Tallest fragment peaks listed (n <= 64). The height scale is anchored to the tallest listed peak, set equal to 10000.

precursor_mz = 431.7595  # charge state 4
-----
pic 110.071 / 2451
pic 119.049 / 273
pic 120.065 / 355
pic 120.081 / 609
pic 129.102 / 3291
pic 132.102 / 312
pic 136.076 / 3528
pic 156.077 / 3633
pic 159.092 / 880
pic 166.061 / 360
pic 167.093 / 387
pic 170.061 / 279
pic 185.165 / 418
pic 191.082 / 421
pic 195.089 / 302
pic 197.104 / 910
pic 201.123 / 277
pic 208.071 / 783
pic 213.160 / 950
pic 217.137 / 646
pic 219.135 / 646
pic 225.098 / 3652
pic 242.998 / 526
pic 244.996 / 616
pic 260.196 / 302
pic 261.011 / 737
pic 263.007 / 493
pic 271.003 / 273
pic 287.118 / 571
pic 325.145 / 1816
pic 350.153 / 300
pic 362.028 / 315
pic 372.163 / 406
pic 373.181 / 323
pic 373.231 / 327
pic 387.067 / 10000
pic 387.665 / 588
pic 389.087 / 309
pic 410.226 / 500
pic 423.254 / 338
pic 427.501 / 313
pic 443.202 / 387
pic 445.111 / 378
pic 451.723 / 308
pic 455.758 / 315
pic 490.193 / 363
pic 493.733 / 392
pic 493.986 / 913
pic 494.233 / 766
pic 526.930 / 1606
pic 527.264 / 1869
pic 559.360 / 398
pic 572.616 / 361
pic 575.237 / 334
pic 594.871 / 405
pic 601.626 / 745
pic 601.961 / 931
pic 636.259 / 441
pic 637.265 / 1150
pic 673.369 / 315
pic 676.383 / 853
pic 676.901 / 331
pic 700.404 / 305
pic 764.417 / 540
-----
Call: KMIYASSKDAIKKKL
Reliability: fairly high, 90%
Also possible: n/a
Modified residues: none
Molecular formula: C78H138N20O21S
Theoretical neutral mass: 1723.0066 Da
Matched intensity: 9%
From protein: Cofilin-1 (CFL1, P23528)
Neutral mass: 1723.009 Da
Residues the ladder does not order: K1-I3, S6-K13
Identified fragments:
-----
pic 110.071 / 2451 unassigned
pic 119.049 / 273 unassigned
pic 120.065 / 355 unassigned
pic 120.081 / 609 unassigned
pic 129.102 / 3291 unassigned
pic 132.102 / 312 y1+
pic 136.076 / 3528 imm. Y
pic 156.077 / 3633 unassigned
pic 159.092 / 880 unassigned
pic 166.061 / 360 unassigned
pic 167.093 / 387 unassigned
pic 170.061 / 279 unassigned
pic 185.165 / 418 unassigned
pic 191.082 / 421 unassigned
pic 195.089 / 302 unassigned
pic 197.104 / 910 unassigned
pic 201.123 / 277 unassigned
pic 208.071 / 783 unassigned
pic 213.160 / 950 unassigned
pic 217.137 / 646 unassigned
pic 219.135 / 646 unassigned
pic 225.098 / 3652 unassigned
pic 242.998 / 526 unassigned
pic 244.996 / 616 unassigned
pic 260.196 / 302 y2+
pic 261.011 / 737 unassigned
pic 263.007 / 493 unassigned
pic 271.003 / 273 unassigned
pic 287.118 / 571 unassigned
pic 325.145 / 1816 unassigned
pic 350.153 / 300 unassigned
pic 362.028 / 315 unassigned
pic 372.163 / 406 unassigned
pic 373.181 / 323 unassigned
pic 373.231 / 327 b3+
pic 387.067 / 10000 unassigned
pic 387.665 / 588 unassigned
pic 389.087 / 309 unassigned
pic 410.226 / 500 unassigned
pic 423.254 / 338 unassigned
pic 427.501 / 313 prec-NH3++++
pic 443.202 / 387 unassigned
pic 445.111 / 378 unassigned
pic 451.723 / 308 unassigned
pic 455.758 / 315 unassigned
pic 490.193 / 363 unassigned
pic 493.733 / 392 unassigned
pic 493.986 / 913 unassigned
pic 494.233 / 766 unassigned
pic 526.930 / 1606 unassigned
pic 527.264 / 1869 unassigned
pic 559.360 / 398 y10++
pic 572.616 / 361 unassigned
pic 575.237 / 334 unassigned
pic 594.871 / 405 y11++
pic 601.626 / 745 unassigned
pic 601.961 / 931 unassigned
pic 636.259 / 441 unassigned
pic 637.265 / 1150 unassigned
pic 673.369 / 315 unassigned
pic 676.383 / 853 unassigned
pic 676.901 / 331 unassigned
pic 700.404 / 305 unassigned
pic 764.417 / 540 unassigned
-----

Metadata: The study covers Escherichia coli and Homo sapiens. Recorded for this sample: strain: A549; material: cells. Protease treatment was omitted before the peptides were measured. Note that the data were acquired on Orbitrap Exploris 480 with HCD fragmentation.